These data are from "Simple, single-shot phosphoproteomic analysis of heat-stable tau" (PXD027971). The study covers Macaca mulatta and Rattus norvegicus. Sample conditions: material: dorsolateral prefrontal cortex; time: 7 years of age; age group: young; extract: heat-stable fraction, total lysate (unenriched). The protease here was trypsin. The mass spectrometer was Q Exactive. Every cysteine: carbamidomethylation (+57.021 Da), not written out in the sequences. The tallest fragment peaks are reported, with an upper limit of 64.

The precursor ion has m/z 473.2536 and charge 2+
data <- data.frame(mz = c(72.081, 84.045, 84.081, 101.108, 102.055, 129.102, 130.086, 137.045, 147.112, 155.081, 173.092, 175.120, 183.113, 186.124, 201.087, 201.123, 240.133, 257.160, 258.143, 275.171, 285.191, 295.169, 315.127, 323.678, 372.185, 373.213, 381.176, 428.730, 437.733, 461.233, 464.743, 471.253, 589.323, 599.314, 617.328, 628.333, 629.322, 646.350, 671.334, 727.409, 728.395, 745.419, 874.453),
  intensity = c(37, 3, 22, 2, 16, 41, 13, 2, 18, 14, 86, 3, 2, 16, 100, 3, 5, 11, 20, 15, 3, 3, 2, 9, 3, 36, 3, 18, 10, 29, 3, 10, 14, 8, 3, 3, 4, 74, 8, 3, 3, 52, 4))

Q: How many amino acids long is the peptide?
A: A total of 9 residues.

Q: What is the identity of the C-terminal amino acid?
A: K, lysine.

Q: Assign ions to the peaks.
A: 147.112 = y1 +K | 275.171 = y2 +Q | 461.233 = y4 +GE | 589.323 = y5 +K | 295.169 = y5++ | 646.350 = y6 +G | 323.678 = y6++ | 745.419 = y7 +V | 373.213 = y7++ | 874.453 = y8 +E | 437.733 = y8++ | 201.087 = b2 +AE | 671.334 = b7 | 129.102 = y1-H2O | 130.086 = y1-NH3 | 257.160 = y2-H2O | 258.143 = y2-NH3 | 628.333 = y6-H2O | 629.322 = y6-NH3 | 727.409 = y7-H2O | 728.395 = y7-NH3 | 428.730 = y8-H2O++ | 173.092 = a2 | 464.743 = parent-NH3++ | 186.124 = internal-GK | 285.191 = internal-VGK | 315.127 = internal-GEQ | 372.185 = internal-GKGE | 72.081 = immonium V | 84.045 = immonium E-H2O | 84.081 = immonium K-NH3 | 101.108 = immonium K | 102.055 = immonium E

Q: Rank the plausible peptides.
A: AEVGKGEQK
ID confidence: 99%

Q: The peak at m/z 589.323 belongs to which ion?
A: m/z 589.323 is identified as y5, representing the last 5 residues (KGEQK), charge 1+.

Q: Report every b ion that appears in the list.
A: b2 and b7.

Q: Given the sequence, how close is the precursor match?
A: The calculated m/z equals 473.2536; accordingly, the error equals -0.1 ppm.